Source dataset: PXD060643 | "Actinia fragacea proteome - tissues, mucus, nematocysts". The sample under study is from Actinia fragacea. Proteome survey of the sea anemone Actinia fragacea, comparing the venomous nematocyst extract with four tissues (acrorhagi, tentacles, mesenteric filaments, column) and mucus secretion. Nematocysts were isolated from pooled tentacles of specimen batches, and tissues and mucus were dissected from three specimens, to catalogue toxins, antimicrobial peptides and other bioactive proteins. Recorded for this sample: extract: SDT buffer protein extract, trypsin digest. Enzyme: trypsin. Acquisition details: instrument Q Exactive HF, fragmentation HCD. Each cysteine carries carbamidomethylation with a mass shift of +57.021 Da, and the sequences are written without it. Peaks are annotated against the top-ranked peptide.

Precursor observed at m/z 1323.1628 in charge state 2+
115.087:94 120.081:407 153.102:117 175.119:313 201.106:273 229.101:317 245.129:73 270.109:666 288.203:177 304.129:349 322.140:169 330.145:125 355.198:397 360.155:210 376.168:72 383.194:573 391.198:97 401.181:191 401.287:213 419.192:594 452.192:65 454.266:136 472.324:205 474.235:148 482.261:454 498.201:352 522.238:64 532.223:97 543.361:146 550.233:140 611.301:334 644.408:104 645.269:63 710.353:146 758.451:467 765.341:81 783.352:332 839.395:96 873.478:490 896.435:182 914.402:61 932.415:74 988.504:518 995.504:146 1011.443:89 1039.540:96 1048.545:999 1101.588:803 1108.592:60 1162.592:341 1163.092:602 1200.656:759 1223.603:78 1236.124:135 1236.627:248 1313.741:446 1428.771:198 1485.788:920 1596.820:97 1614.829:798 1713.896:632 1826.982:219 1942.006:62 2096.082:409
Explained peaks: 175.119 y1 +R, 288.203 y2 +L, 401.287 y3 +L, 472.324 y4 +A, 543.361 y5 +A, 644.408 y6 +T, 758.451 y7 +N, 873.478 y8 +D, 988.504 y9 +D, 1101.588 y10 +L, 1200.656 y11 +V, 1313.741 y12 +I, 1428.771 y13 +D, 1485.788 y14 +G, 1614.829 y15 +E, 1713.896 y16 +V, 1826.982 y17 +I, 1942.006 y18 +D, 2096.082 y20 +PG, 1048.545 y20^2, 1162.592 y22^2 +PM, 1236.124 y23^2 +F, 322.140 b3 +SSF, 419.192 b4 +P, 550.233 b5 +M, 932.415 b9, 1596.820 y15-H2O, 1039.540 y20-H2O^2, 304.129 b3-H2O, 401.181 b4-H2O, 532.223 b5-H2O, 914.402 b9-H2O, 391.198 a4, 522.238 a5, 201.106 int. PM-CO, 229.101 int. PM, 245.129 int. FP, 270.109 int. PGD, 376.168 int. FPM, 383.194 int. PGDI, 482.261 int. PGDIV, 498.201 int. PMPGD, 611.301 int. PGDIVE, 120.081 imm F, 1163.092 y22^2 13C, 1236.627 y23^2 13C
ID: SSFPMPGDIVEGDIVLDDNTAALLR, 99%
Chemical formula: C115H185N29O40S
Precursor neutral mass: 2644.311 Da